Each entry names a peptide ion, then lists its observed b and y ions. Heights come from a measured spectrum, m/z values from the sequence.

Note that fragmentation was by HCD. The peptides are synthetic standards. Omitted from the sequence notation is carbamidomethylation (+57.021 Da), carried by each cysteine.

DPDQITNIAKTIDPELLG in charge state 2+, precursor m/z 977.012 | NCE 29
x=1764.901 y=10 <b16>
x=1651.817 y=13 <b15>
x=1497.852 y=8 <y14>
x=1425.722 y=95 <b13>
x=1384.768 y=33 <y13>
x=1310.695 y=60 <b12>
x=1283.721 y=10 <y12>
x=1056.594 y=28 <y10>
x=985.556 y=18 <y9>
x=968.468 y=37 <b9>
x=939.496 y=41 <b17^2+>
x=897.431 y=69 <b8>
x=882.954 y=76 <b16^2+>
x=857.461 y=33 <y8>
x=826.412 y=79 <b15^2+>
x=784.347 y=16 <b7>
x=761.891 y=10 <b14^2+>
x=713.365 y=31 <b13^2+>
x=670.304 y=20 <b6>
x=655.851 y=12 <b12^2+>
x=643.330 y=13 <y6>
x=599.309 y=9 <b11^2+>
x=569.257 y=71 <b5>
x=528.303 y=68 <y5>
x=456.173 y=100 <b4>
x=328.114 y=22 <b3>
x=302.207 y=19 <y3>
x=213.087 y=20 <b2>
x=189.123 y=17 <y2>

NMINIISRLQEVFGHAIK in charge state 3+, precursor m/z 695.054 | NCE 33
x=919.536 y=69 <y16^2+>
x=900.494 y=3 <y8>
x=862.994 y=100 <y15^2+>
x=805.972 y=24 <y14^2+>
x=771.451 y=5 <y7>
x=749.430 y=46 <y13^2+>
x=692.888 y=17 <y12^2+>
x=672.383 y=12 <y6>
x=586.302 y=7 <b5>
x=525.314 y=8 <y5>
x=473.218 y=6 <b4>
x=468.293 y=3 <y4>
x=359.175 y=29 <b3>
x=331.234 y=8 <y3>
x=260.197 y=3 <y2>
x=246.091 y=46 <b2>
x=147.113 y=11 <y1>

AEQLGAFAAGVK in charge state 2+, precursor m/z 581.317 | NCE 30
x=961.547 y=16 <y10>
x=833.488 y=46 <y9>
x=720.404 y=100 <y8>
x=717.357 y=3 <b7>
x=663.382 y=16 <y7>
x=592.345 y=24 <y6>
x=570.288 y=2 <b6>
x=499.251 y=3 <b5>
x=481.277 y=4 <y10^2+>
x=445.277 y=13 <y5>
x=442.230 y=7 <b4>
x=374.240 y=10 <y4>
x=360.706 y=2 <y8^2+>
x=329.146 y=59 <b3>
x=303.203 y=9 <y3>
x=246.181 y=2 <y2>
x=201.087 y=33 <b2>
x=147.113 y=20 <y1>

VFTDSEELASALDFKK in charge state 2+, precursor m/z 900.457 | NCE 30
x=1553.769 y=49 <y14>
x=1452.722 y=31 <y13>
x=1337.695 y=35 <y12>
x=1250.663 y=31 <y11>
x=1121.620 y=61 <y10>
x=992.578 y=56 <y9>
x=879.493 y=100 <y8>
x=850.923 y=39 <y15^2+>
x=808.456 y=60 <y7>
x=777.388 y=70 <y14^2+>
x=726.864 y=9 <y13^2+>
x=721.424 y=18 <y6>
x=669.351 y=11 <y12^2+>
x=650.387 y=21 <y5>
x=537.303 y=19 <y4>
x=422.276 y=34 <y3>
x=348.192 y=8 <b3>
x=275.208 y=18 <y2>
x=247.144 y=63 <b2>
x=147.113 y=36 <y1>

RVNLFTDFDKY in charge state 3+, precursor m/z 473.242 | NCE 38
x=846.447 y=4 <b7>
x=788.346 y=9 <y6>
x=687.298 y=7 <y5>
x=630.372 y=20 <b5>
x=572.271 y=11 <y4>
x=483.304 y=100 <b4>
x=425.203 y=12 <y3>
x=370.220 y=75 <b3>
x=366.214 y=3 <b6^2+>
x=310.176 y=24 <y2>
x=256.177 y=6 <b2>
x=242.156 y=4 <b4^2+>
x=182.081 y=31 <y1>

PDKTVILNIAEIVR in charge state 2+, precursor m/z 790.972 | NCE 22
x=1406.825 y=12 <b13>
x=1368.857 y=2 <y12>
x=1307.757 y=6 <b12>
x=1240.762 y=47 <y11>
x=1194.673 y=8 <b11>
x=1139.715 y=37 <y10>
x=1065.630 y=17 <b10>
x=1040.646 y=100 <y9>
x=994.593 y=18 <b9>
x=927.562 y=79 <y8>
x=881.509 y=10 <b8>
x=814.478 y=74 <y7>
x=767.466 y=62 <b7>
x=742.446 y=12 <y13^2+>
x=700.435 y=16 <y6>
x=684.932 y=70 <y12^2+>
x=654.382 y=65 <b6>
x=587.351 y=26 <y5>
x=541.298 y=68 <b5>
x=516.314 y=22 <y4>
x=442.230 y=31 <b4>
x=387.271 y=14 <y3>
x=341.182 y=60 <b3>
x=274.187 y=10 <y2>
x=213.087 y=6 <b2>
x=175.119 y=22 <y1>

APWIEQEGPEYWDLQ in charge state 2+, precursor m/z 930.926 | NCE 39
x=1137.521 y=7 <b10>
x=911.426 y=12 <b8>
x=854.404 y=12 <b7>
x=725.362 y=10 <b6>
x=597.303 y=10 <b5>
x=468.261 y=13 <b4>
x=355.176 y=38 <b3>
x=260.160 y=33 <y2>
x=169.097 y=15 <b2>
x=147.076 y=100 <y1>

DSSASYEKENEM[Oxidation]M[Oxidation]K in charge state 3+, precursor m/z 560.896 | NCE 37
x=1070.449 y=16 <y8>
x=941.407 y=30 <y7>
x=813.312 y=22 <y6>
x=739.811 y=26 <y12^2+>
x=696.294 y=29 <y11^2+>
x=684.269 y=29 <y5>
x=660.776 y=58 <y10^2+>
x=617.260 y=28 <y9^2+>
x=570.226 y=14 <y4>
x=535.728 y=16 <y8^2+>
x=471.207 y=23 <y7^2+>
x=441.184 y=29 <y3>
x=361.135 y=5 <b4>
x=294.148 y=37 <y2>
x=290.098 y=14 <b3>
x=203.066 y=100 <b2>
x=147.113 y=37 <y1>

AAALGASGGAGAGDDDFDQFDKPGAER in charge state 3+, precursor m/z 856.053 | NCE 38
x=1711.719 y=3 <y15>
x=1539.671 y=5 <y13>
x=1424.644 y=4 <y12>
x=1309.617 y=9 <y11>
x=1162.549 y=11 <y10>
x=1047.522 y=16 <y9>
x=955.911 y=3 <y18^2+>
x=919.463 y=18 <y8>
x=772.395 y=17 <y7>
x=712.826 y=4 <y12^2+>
x=657.368 y=62 <y6>
x=655.312 y=5 <y11^2+>
x=529.273 y=100 <y5>
x=524.265 y=6 <y9^2+>
x=455.261 y=22 <b6>
x=432.220 y=11 <y4>
x=384.224 y=5 <b5>
x=375.199 y=3 <y3>
x=327.203 y=3 <b4>
x=304.162 y=5 <y2>
x=214.119 y=54 <b3>
x=175.119 y=29 <y1>
x=143.081 y=41 <b2>

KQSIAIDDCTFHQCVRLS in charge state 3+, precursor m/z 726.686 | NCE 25
x=1046.520 y=7 <y8>
x=1025.478 y=45 <y17^2+>
x=961.448 y=100 <y16^2+>
x=917.932 y=16 <y15^2+>
x=899.452 y=12 <y7>
x=871.452 y=7 <b8>
x=861.390 y=53 <y14^2+>
x=825.872 y=19 <y13^2+>
x=772.862 y=6 <b13^2+>
x=769.330 y=22 <y12^2+>
x=762.393 y=21 <y6>
x=756.425 y=6 <b7>
x=711.816 y=14 <y11^2+>
x=708.832 y=15 <b12^2+>
x=654.303 y=27 <y10^2+>
x=634.334 y=10 <y5>
x=523.764 y=6 <y8^2+>
x=457.277 y=7 <b4>
x=450.229 y=13 <y7^2+>
x=375.235 y=6 <y3>
x=257.161 y=9 <b2>
x=110.071 y=7 <immonium H>

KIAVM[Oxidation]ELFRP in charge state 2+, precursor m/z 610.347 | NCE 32
x=1091.592 y=24 <y9>
x=978.508 y=100 <y8>
x=948.522 y=4 <b8>
x=907.471 y=26 <y7>
x=808.402 y=40 <y6>
x=801.454 y=3 <b7>
x=688.370 y=3 <b6>
x=661.367 y=23 <y5>
x=559.327 y=3 <b5>
x=552.815 y=31 <b9^2+>
x=546.299 y=4 <y9^2+>
x=532.324 y=17 <y4>
x=489.758 y=2 <y8^2+>
x=454.239 y=3 <y7^2+>
x=419.240 y=14 <y3>
x=412.292 y=11 <b4>
x=404.705 y=5 <y6^2+>
x=313.223 y=16 <b3>
x=272.172 y=15 <y2>
x=242.186 y=31 <b2>
x=116.071 y=14 <y1>

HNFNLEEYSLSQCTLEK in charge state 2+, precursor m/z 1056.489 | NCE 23
x=1860.868 y=4 <y15>
x=1486.673 y=16 <y12>
x=1357.630 y=16 <y11>
x=1334.601 y=4 <b11>
x=1247.569 y=14 <b10>
x=1228.588 y=19 <y10>
x=1134.485 y=4 <b9>
x=1065.525 y=31 <y9>
x=1047.453 y=100 <b8>
x=987.959 y=20 <y16^2+>
x=983.436 y=10 <b16^2+>
x=978.492 y=11 <y8>
x=884.390 y=28 <b7>
x=865.408 y=37 <y7>
x=778.376 y=6 <y6>
x=755.347 y=24 <b6>
x=650.318 y=13 <y5>
x=626.305 y=20 <b5>
x=513.220 y=10 <b4>
x=490.287 y=4 <y4>
x=399.178 y=12 <b3>
x=389.239 y=5 <y3>
x=276.155 y=12 <y2>
x=252.109 y=45 <b2>
x=147.113 y=5 <y1>